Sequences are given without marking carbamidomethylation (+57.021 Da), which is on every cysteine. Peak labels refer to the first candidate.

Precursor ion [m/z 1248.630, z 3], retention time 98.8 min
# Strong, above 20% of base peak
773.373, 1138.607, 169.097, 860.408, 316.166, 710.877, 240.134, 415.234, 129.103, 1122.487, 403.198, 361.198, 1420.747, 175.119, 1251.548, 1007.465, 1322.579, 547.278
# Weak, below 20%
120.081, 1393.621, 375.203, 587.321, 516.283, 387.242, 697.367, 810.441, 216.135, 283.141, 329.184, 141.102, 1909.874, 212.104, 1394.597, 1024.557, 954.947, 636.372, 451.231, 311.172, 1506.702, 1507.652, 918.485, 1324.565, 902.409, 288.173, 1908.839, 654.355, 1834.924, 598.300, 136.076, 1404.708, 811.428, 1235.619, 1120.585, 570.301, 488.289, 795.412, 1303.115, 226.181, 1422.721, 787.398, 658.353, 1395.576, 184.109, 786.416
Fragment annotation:
imm(F) 120.081
imm(Y) 136.076
y1 175.119
internal-APA 240.134
internal-PNA 283.141
internal-TLN-H2O 311.172
internal-PAF 316.166
internal-TLN 329.184
y2 361.198
internal-PAAY 403.198
internal-PAFV 415.234
internal-PNAPA 451.231
internal-PAAYL 516.283
y3 547.278
b11++ 570.301
internal-PAAYLA 587.321
internal-PNAPAF 598.300
y5 773.373
b16-H2O++ 786.416
b16++ 795.412
b8 811.428
y6 860.408
b18++ 918.485
y16++ 954.947
y7 1007.465
y8 1122.487
y9 1251.548
y23++ 1303.115
y10 1322.579
y11 1393.621
b14-NH3 1404.708
y12 1506.702
Match: (+43.01)-ASKPPISSTLNPNAPAFVPAAYLAAEDFSPEWWR
Estimated confidence: long shot
Precursor neutral mass: 3742.868 Da

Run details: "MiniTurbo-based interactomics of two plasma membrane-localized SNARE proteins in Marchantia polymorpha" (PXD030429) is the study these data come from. The origin of the sample is Marchantia polymorpha. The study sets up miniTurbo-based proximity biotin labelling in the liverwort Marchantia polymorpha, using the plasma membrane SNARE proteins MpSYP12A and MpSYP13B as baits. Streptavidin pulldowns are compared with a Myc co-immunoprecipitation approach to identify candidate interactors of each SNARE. Streptavidin or Myc-Trap pulldown, on-bead trypsin digestion, stage-tip desalting; nanoLC C18 (EASY-nLC) coupled to Q Exactive (Plus), DDA Top10/Top15 HCD. Digested with trypsin. The fragmentation method was HCD, and the measurements were made on Q Exactive.